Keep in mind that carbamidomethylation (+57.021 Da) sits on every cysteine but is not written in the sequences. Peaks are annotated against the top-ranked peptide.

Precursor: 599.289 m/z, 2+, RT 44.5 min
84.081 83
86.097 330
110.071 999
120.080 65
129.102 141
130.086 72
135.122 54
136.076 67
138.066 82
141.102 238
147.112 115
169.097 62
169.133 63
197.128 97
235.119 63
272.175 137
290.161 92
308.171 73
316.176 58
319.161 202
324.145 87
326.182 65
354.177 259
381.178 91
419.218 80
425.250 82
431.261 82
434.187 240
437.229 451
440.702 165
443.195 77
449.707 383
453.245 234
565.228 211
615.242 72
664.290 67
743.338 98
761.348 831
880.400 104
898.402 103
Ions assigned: 147.112 y1 | 319.161 y3 | 434.187 y4 | 565.228 y5 | 664.290 y6 | 761.348 y7 | 381.178 y7 2+ | 898.402 y8 | 449.707 y8 2+ | 437.229 b3 | 129.102 y1-H2O | 130.086 y1-NH3 | 743.338 y7-H2O | 880.400 y8-H2O | 440.702 y8-H2O 2+ | 419.218 b3-H2O | 308.171 b5-H2O 2+ | 272.175 a2 | 169.133 int(PV-CO) | 197.128 int(PV) | 235.119 int(HP) | 324.145 int(WH) | 443.195 int(PVMN(deam)) | 615.242 int(PVMN(deam)GD) | 84.081 immonium K-NH3 | 86.097 immonium L/I | 110.071 immonium H
Suggested sequence: LWHPVMN(deam)GDK
Match confidence: 99%
Could also be: none
Share of listed intensity explained: 79%
Cleavages seen: 7 of 9
Protein's organism: Homo sapiens
Precursor neutral mass: 1196.563 Da
Order not fixed by the main ion series: L1-W2, G8-D9

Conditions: organism=Homo sapiens. Sample conditions: strain: HCA2-hTert; material: primary fibroblasts; genotype: ATG7 knockout; treatment: heavy SILAC labeling (13C6 Arg, 13C6 Lys); time: 2 days of labeling; medium: SILAC MEM with 15% dialyzed FBS; setting: confluent quiescent culture. Which fragmentation method? HCD.